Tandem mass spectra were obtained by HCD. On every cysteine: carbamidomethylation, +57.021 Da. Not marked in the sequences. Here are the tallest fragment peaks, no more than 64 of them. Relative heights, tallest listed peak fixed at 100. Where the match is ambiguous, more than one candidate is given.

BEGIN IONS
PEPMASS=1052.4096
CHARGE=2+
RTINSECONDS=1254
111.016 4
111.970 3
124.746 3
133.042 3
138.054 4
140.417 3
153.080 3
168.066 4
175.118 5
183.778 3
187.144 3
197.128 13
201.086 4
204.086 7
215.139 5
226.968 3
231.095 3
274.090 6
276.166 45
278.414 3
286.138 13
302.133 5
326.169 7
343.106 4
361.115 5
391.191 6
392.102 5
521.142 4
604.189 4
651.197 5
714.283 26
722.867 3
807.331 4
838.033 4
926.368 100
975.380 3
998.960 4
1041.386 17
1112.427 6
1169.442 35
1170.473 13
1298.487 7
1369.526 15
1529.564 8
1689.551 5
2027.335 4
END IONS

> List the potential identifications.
{"LTEACCAEGADPDCYDTR": "99%"}

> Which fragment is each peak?
Imm-C(cam) 133.042 | y1 175.118 | a2 187.144 | b2-H2O 197.128 | int EA 201.086 | b2 215.139 | int TE 231.095 | y2 276.166 | int TEA 302.133 | b3-H2O 326.169 | int EAC-H2O 343.106 | int EAC 361.115 | y3 391.191 | int ACC 392.102 | int EACC 521.142 | y5 714.283 | y7 926.368 | y8 1041.386 | y9 1112.427 | y10 1169.442 | y11 1298.487 | y12 1369.526 | y13 1529.564